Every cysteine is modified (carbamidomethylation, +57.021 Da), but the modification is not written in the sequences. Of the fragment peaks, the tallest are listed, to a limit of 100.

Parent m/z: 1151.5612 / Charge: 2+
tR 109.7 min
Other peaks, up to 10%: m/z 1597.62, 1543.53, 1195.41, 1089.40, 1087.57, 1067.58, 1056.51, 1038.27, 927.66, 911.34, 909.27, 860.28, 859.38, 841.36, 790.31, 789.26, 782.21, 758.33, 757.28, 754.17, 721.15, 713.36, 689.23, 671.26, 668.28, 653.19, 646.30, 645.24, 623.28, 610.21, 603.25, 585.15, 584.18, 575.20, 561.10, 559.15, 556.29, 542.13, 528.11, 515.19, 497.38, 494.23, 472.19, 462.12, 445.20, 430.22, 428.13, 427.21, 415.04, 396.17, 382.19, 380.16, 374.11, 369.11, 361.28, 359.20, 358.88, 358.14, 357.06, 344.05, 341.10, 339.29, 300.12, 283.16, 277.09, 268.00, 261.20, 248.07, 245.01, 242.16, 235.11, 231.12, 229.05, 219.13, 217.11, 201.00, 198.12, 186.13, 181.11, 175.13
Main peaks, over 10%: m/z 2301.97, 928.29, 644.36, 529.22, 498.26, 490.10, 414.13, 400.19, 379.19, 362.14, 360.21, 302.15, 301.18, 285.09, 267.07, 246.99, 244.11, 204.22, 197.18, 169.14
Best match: MDDQLKQSALDFHEFPVPGK (confidence 99%)
Monoisotopic mass: 2301.1100 Da
Cleavages seen: 10 of 19
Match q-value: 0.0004
Protein: NADP-dependent malic enzyme (maeB, P76558)
Protein positions: 1-20
Protein's organism: Escherichia coli
Interpreted peaks:
mz,ion
301.18,y(3)
204.22,y(2)
490.10,b(4)
362.14,b(3)
246.99,b(2)
644.36,y(6)
928.29,b(8)-H2O
400.19,y(4)
186.13,y(2)-H2O
344.05,b(3)-H2O
472.19,b(4)-H2O
713.36,b(6)-H2O
497.38,y(5)
575.20,a(5)
283.16,y(3)-H2O
841.36,b(7)-H2O
603.25,b(5)
859.38,b(7)
462.12,a(4)
382.19,y(4)-H2O
219.13,a(2)
585.15,b(5)-H2O
229.05,b(2)-H2O
645.24,y(6)+i

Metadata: The sample derives from Escherichia coli. The study compares the proteome of an ancestral methanol-dependent Escherichia coli strain (BW25113 ΔfrmA ΔtpiA expressing mdh, hps and phi) grown on methanol plus pyruvate with that of an evolved synthetic methylotroph grown on methanol alone. Five biological replicate cultures per strain were harvested at mid-exponential phase and analysed by label-free proteomics. The sample: material: cells. The sample was digested using trypsin. Data acquired on Orbitrap Fusion Lumos. Fragments were measured at unit resolution, so match them within 0.5 m/z.